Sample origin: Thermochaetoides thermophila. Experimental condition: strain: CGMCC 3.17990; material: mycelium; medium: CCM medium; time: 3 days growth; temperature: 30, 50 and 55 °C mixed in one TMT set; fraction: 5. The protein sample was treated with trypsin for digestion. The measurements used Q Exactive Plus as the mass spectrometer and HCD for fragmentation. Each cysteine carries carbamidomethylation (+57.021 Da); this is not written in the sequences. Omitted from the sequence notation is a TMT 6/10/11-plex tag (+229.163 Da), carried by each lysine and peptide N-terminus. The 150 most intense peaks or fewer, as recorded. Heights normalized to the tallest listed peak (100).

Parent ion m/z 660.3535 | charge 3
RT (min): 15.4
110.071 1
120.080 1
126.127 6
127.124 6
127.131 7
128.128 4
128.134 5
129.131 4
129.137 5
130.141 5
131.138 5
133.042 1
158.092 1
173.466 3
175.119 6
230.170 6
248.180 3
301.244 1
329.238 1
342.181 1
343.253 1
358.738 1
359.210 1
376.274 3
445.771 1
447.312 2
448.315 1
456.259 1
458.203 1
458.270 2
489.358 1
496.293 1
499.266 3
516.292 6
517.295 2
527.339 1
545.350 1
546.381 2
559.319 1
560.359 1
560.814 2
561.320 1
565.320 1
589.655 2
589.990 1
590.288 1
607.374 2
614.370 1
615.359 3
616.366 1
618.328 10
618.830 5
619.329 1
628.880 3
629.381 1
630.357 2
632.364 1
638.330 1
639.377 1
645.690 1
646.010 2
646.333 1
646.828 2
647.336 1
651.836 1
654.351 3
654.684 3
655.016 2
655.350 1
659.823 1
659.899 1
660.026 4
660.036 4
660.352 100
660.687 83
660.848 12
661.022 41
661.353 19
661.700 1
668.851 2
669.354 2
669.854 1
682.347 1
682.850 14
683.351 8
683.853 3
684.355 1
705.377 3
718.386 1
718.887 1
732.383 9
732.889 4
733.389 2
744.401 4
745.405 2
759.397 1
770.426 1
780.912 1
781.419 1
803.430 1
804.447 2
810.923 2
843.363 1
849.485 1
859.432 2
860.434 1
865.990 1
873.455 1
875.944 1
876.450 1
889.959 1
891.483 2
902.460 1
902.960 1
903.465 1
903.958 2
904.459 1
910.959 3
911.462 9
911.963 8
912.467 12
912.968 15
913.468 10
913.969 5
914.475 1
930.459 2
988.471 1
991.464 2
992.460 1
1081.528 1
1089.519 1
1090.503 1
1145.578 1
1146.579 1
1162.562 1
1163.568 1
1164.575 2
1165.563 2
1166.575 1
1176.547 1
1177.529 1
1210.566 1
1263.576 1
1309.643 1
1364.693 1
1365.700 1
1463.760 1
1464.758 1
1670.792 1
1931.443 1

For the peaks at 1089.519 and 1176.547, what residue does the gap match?
The observed gap, 87.028, agrees with the residue mass of serine (S), 87.032.

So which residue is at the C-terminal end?
Arginine, i.e. R.

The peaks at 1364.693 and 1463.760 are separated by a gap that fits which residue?
Difference 99.067, in line with valine (V) (residue mass 99.068).

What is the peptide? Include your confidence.
EKSSTEDEVPPFR [0.99]

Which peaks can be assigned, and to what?
Imm-F 120.08
reporter 126.13
reporter 127.12
reporter 127.13
reporter 128.13
reporter 128.13
reporter 129.13
reporter 129.14
reporter 130.14
reporter 131.14
y1-NH3 158.09
y1 175.12
cleaved tag 230.17
int. PPF 342.18
b2²⁺ 358.74
b1 359.21
b4²⁺ 445.77
b5²⁺ 496.29
y4-NH3 499.27
y4 516.29
y4 iso1 517.30
b6²⁺ 560.81
b6²⁺ iso1 561.32
y5 615.36
y5 iso1 616.37
b7²⁺ 618.33
b7²⁺ iso1 618.83
b7²⁺ iso2 619.33
precursor-H2O³⁺ 654.35
precursor-H2O³⁺ iso1 654.68
precursor-H2O³⁺ iso2 655.02
precursor-H2O³⁺ iso3 655.35
precursor³⁺ 660.35
precursor³⁺ iso1 660.69
precursor³⁺ iso2 661.02
precursor³⁺ iso3 661.35
b8²⁺ 682.85
b8²⁺ iso1 683.35
b8²⁺ iso2 683.85
b8²⁺ iso3 684.36
b9²⁺ 732.38
b9²⁺ iso1 732.89
b9²⁺ iso2 733.39
y6 744.40
y6 iso1 745.41
b10²⁺ 780.91
b10²⁺ iso1 781.42
y12²⁺ 810.92
y7 859.43
y7 iso1 860.43
y8 988.47
y9 1089.52
y10 1176.55
y11 1263.58
b8 1364.69
b8 iso1 1365.70
b9 1463.76
b9 iso1 1464.76

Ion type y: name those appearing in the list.
y1, y4, y5, y6, y7, y8, y9, y10, y11 and y12.

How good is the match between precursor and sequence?
With a calculated m/z of 660.3544, the error comes to -1.3 ppm.